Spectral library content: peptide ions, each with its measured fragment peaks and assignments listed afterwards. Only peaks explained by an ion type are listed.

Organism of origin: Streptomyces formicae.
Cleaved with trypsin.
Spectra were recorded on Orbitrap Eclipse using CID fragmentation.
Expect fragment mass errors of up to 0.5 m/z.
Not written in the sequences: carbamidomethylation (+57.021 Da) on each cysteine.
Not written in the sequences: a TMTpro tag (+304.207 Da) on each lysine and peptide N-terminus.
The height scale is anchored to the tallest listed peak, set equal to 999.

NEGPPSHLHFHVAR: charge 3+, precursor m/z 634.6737
[482.3,489] <y4>;[503.3,444] <b7-H2O 2+>;[508.7,162] <y8 2+>;[512.2,792] <b7 2+>;[548.2,615] <b2>
[568.8,842] <b8 2+>;[577.3,152] <a3>;[605.4,521] <b3>;[606.3,214] <b3 isotope>;[629.4,481] <y5>
[677.8,663] <y12 2+>;[710.9,307] <b10 2+>;[766.4,999] <y6>;[767.2,162] <y6 isotope>;[828.9,264] <b12 2+>
[864.4,436] <b13 2+>;[879.5,464] <y7>;[880.5,226] <y7 isotope>;[886.4,222] <b6>;[1016.6,148] <y8>
Estimated probability: 99%

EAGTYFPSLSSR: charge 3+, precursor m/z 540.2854
[262.1,24] <y2>;[323.7,537] <y6 2+>;[349.1,67] <y3>;[397.2,256] <y7 2+>;[478.2,242] <b6-H2O 2+>
[478.8,192] <y8 2+>;[487.2,760] <b6 2+>;[531.3,417] <y5-H2O>;[549.3,107] <y5>;[645.3,49] <b4-H2O>
[646.3,999] <y6>;[647.4,231] <y6 isotope>;[663.3,130] <b4>;[679.4,43] <b10 2+>;[793.4,167] <y7>
[794.4,52] <y7 isotope>;[808.4,24] <b5-H2O>;[826.4,435] <b5>;[827.4,108] <b5 isotope>;[955.5,110] <b6-H2O>
[973.5,196] <b6>;[974.5,42] <b6 isotope>
Estimated probability: 99%

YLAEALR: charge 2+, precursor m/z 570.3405
[175.1,123] <y1>;[342.2,70] <y3-NH3>;[359.2,613] <y3>;[468.2,226] <b1>;[561.3,301] <p-H2O 2+>
[581.4,133] <b2>;[652.4,133] <b3>;[672.3,222] <y6>;[781.4,999] <b4>;[852.5,539] <b5>
[853.4,43] <b5 isotope>;[965.6,508] <b6>
Estimated probability: 99%

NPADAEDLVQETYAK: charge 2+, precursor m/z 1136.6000
[391.2,36] <a1>;[419.2,294] <b1>;[451.3,209] <y1>;[522.4,193] <y2>;[587.3,87] <b3>
[685.4,220] <y3>;[702.3,739] <b4>;[703.2,67] <b4 isotope>;[773.3,72] <b5>;[786.5,283] <y4>
[787.3,44] <y4 isotope>;[897.5,80] <y5-H2O>;[902.4,228] <b6>;[915.5,271] <y5>;[1017.5,801] <b7>
[1018.4,60] <b7 isotope>;[1025.6,77] <y6-H2O>;[1026.5,171] <y6-NH3>;[1043.6,564] <y6>;[1044.4,59] <y6 isotope>
[1142.6,95] <y7>;[1229.6,712] <b9>;[1230.6,70] <b9 isotope>;[1255.7,572] <y8>;[1256.5,38] <y8 isotope>
[1357.7,264] <b10>;[1370.7,256] <y9>;[1486.7,338] <b11>;[1487.6,45] <b11 isotope>;[1499.8,173] <y10>
[1500.7,44] <y10 isotope>;[1552.8,71] <y11-H2O>;[1569.8,90] <b12-H2O>;[1570.8,999] <y11>;[1571.8,232] <y11 isotope>
[1587.7,147] <b12>;[1685.8,162] <y12>;[1686.9,39] <y12 isotope>;[1722.9,38] <a13>;[1750.8,138] <b13>
[1756.9,35] <y13>;[1821.8,347] <b14>;[1822.9,54] <b14 isotope>;[1835.9,73] <y14-H2O>;[1853.9,657] <y14>
[1854.8,193] <y14 isotope>
Estimated probability: 99%